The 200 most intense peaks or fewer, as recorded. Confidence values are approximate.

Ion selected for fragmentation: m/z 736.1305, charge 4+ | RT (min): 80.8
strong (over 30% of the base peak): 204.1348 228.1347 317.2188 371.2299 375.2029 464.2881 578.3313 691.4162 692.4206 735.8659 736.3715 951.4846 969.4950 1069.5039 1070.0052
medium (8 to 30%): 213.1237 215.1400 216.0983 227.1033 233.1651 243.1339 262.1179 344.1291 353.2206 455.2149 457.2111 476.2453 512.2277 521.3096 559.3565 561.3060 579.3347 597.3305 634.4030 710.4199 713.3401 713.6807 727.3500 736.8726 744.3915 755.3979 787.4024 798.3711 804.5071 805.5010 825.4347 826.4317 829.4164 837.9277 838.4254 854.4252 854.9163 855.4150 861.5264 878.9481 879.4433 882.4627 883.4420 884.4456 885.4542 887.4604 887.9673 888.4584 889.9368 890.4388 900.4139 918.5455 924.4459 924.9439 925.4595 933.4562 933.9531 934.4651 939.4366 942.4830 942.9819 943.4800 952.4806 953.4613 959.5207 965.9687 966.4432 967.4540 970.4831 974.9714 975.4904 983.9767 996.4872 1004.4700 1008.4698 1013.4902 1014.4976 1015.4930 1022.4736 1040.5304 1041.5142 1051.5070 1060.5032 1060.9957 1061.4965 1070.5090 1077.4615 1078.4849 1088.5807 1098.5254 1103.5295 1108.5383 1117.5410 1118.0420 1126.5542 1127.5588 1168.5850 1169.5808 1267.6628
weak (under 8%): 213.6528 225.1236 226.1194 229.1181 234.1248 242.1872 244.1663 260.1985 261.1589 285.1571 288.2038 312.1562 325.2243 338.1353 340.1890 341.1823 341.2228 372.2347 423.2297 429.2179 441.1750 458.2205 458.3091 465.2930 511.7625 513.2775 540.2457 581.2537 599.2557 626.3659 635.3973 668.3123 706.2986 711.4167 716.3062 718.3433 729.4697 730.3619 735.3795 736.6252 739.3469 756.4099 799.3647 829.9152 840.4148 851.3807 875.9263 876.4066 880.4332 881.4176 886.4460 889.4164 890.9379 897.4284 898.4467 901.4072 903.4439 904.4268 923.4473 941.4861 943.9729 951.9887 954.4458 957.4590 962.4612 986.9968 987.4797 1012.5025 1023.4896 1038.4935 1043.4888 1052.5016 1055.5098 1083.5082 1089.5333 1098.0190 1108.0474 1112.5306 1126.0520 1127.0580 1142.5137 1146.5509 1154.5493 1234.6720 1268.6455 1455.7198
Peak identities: nothing assigned
Rank 1: not identified
Precursor neutral mass: 2940.493 Da

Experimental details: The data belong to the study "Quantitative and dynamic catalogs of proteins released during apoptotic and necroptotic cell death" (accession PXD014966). Organism(s): Homo sapiens. Recorded for this sample: time: 7 h; method: label-free. Enzymatic digestion was performed using trypsin. Which fragmentation method? HCD.